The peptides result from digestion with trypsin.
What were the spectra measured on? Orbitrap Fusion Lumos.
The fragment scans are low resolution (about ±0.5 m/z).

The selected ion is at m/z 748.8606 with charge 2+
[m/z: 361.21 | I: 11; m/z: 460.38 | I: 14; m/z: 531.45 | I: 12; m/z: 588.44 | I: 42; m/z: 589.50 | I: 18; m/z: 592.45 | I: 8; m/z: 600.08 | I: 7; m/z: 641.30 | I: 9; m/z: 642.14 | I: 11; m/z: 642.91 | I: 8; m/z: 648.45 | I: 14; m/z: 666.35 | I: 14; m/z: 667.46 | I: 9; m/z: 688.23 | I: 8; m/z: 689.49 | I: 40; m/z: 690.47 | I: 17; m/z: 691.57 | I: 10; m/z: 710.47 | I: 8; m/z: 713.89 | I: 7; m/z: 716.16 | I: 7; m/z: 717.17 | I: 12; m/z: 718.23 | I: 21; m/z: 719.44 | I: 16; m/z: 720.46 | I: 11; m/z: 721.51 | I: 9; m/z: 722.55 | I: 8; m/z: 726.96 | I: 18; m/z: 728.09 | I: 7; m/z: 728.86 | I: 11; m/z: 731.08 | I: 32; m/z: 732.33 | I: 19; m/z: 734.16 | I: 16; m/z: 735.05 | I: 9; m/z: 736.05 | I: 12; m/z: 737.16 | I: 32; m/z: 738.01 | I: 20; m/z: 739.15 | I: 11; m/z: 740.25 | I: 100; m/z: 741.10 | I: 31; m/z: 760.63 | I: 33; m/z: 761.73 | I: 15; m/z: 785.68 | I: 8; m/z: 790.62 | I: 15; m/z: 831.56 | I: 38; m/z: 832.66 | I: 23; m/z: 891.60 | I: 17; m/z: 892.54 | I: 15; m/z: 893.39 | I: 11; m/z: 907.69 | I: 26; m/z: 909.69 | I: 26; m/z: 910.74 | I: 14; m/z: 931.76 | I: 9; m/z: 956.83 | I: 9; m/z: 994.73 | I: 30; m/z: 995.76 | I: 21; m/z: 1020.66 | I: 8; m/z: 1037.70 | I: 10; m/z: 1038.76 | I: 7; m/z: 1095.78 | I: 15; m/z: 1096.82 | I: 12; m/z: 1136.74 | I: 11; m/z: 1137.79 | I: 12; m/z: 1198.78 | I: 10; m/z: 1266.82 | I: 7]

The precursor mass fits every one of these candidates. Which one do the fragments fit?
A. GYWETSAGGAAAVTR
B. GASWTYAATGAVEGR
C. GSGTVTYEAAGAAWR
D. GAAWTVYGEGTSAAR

The answer is B, GASWTYAATGAVEGR. In terms of matched b and y ions, the counts are 3 for A, 16 for B, 8 for C and 2 for D.

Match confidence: very strong
Identified fragments:
361.21 → y3
460.38 → y4
531.45 → y5
588.44 → y6
689.49 → y7
760.63 → y8
831.56 → y9
994.73 → y10
1095.78 → y11
666.35 → b6
909.69 → b9
1037.70 → b11
1136.74 → b12
648.45 → b6-H2O
790.62 → b8-H2O
891.60 → b9-H2O
740.25 → parent-H2O++
589.50 → y6 isotope
690.47 → y7 isotope
761.73 → y8 isotope
832.66 → y9 isotope
910.74 → b9 isotope
995.76 → y10 isotope
1038.76 → b11 isotope
1096.82 → y11 isotope